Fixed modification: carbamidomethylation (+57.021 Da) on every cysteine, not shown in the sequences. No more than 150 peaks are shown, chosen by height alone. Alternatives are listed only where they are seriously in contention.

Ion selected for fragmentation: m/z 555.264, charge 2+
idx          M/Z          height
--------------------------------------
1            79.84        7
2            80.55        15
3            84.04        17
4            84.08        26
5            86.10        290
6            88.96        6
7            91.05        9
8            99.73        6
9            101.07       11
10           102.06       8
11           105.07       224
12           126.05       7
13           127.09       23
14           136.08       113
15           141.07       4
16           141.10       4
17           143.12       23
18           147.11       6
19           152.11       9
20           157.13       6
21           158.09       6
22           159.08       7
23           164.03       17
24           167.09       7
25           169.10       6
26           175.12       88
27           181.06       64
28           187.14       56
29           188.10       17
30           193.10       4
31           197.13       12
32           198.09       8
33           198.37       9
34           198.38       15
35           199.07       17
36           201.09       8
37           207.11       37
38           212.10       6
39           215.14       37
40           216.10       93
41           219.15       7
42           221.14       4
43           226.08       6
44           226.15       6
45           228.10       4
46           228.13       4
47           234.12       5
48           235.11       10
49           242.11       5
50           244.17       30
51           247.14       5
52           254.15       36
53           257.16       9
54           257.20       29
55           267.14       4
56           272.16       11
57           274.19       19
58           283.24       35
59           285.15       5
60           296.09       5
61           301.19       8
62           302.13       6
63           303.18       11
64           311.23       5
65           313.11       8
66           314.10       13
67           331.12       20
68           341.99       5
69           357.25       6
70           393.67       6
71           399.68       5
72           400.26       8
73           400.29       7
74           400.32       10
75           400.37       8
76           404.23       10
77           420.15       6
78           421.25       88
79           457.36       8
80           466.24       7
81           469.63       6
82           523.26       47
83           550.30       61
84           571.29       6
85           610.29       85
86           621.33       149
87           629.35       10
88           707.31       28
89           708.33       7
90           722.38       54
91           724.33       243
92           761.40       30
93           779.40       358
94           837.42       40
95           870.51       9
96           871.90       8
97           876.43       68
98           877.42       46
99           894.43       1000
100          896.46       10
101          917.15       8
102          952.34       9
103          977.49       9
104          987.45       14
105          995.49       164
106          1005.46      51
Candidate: SQDGTAEFVR, 0.99
Elemental formula: C46H72N14O18; Theoretical neutral mass: 1108.5149 Da; Share of listed intensity explained: 52%; Cleavages seen: 8 of 9; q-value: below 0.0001; Organism: Schistosoma mansoni; Observed mass: 1108.513 Da; Residues the ladder does not order: S1-Q2
Fragment assignments: 175.12: y1+ | 274.19: y2+ | 421.25: y3+ | 550.30: y4+ | 621.33: y5+ | 722.38: y6+ | 779.40: y7+ | 894.43: y8+ | 216.10: b2+ | 331.12: b3+ | 158.09: y1-NH3+ | 257.16: y2-NH3+ | 404.23: y3-NH3+ | 761.40: y7-H2O+ | 876.43: y8-H2O+ | 1005.46: y9-NH3+ | 198.09: b2-H2O+ | 199.07: b2-NH3+ | 313.11: b3-H2O+ | 314.10: b3-NH3+ | 188.10: a2+ | 141.07: int GT-H2O | 159.08: int GT | 201.09: int AE | 219.15: int FV-CO | 247.14: int FV | 302.13: int TAE | 84.04: immonium E-H2O | 101.07: immonium Q | 102.06: immonium E
Further peaks fit a co-eluting peptide: ITGLNSGYQR [z=2] - 215.14: b2+ | 272.16: b3+ | 303.18: y2+ | 466.24: y3+ | 523.26: y4+ | 610.29: y5+ | 724.33: y6+ | 837.42: y7+ | 995.49: y9+

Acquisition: Biological source: Schistosoma mansoni. Experimental condition: material: esophageal fragment of adult worm; time: adult, 45 days after mouse infection. Cleaved with trypsin. Instrument: Q Exactive HF.